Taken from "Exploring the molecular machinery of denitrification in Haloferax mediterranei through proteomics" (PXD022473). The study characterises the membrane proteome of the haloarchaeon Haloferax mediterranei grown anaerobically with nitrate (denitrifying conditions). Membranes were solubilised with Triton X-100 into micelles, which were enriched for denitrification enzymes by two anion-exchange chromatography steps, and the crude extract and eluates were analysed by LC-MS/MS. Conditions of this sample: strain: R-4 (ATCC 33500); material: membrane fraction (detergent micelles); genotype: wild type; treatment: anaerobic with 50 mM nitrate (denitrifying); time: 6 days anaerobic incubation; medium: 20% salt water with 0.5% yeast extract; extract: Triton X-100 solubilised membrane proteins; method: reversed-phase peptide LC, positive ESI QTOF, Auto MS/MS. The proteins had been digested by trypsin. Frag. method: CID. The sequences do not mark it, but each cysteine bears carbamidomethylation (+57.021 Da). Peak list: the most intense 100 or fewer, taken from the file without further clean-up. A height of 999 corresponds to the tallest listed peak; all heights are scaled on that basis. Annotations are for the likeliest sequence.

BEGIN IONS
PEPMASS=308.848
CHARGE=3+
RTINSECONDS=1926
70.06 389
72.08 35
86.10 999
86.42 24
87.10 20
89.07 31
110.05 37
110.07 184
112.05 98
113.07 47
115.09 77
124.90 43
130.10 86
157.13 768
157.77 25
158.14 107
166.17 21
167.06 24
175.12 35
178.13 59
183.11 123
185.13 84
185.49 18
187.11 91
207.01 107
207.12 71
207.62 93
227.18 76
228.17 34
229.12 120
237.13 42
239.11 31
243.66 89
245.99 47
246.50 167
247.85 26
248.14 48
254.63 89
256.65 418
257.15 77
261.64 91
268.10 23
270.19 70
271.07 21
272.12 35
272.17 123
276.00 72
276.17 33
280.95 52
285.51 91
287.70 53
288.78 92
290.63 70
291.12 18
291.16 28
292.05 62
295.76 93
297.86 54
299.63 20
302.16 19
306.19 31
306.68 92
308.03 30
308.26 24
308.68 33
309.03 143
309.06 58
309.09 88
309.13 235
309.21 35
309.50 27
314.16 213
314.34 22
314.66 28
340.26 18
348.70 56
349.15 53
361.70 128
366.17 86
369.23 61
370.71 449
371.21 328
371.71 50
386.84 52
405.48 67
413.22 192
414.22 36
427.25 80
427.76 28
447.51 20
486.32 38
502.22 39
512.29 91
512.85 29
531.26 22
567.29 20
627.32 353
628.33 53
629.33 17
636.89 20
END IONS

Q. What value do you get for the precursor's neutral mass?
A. It is 923.522 Da, since (m/z − 1.00728) × 3 gives that value.

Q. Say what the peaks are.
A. 72.08 V immonium, 86.10 L/I immonium, 110.07 H immonium, 157.13 a2, 158.14 a2 13C, 175.12 y1, 185.13 b2, 207.12 y3++, 227.18 int IL, 248.14 y4-NH3++, 256.65 y4++, 257.15 y4++ 13C, 276.17 y2, 314.16 y5++, 361.70 y6-H2O++, 370.71 y6++, 371.21 y6++ 13C, 413.22 y3, 427.25 y7++, 512.29 y4, 627.32 y5, 628.33 y5 13C

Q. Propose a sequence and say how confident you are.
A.
#1 AILDVHTR | confident

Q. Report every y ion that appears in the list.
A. y1, y2, y3, y4, y5, y6 and y7.

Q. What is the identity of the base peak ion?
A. It is L/I immonium at m/z 86.10: the immonium ion of leucine or isoleucine.

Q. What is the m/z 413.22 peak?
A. That's y3 at m/z 413.22, in other words the last 3 residues (HTR), charge 1+.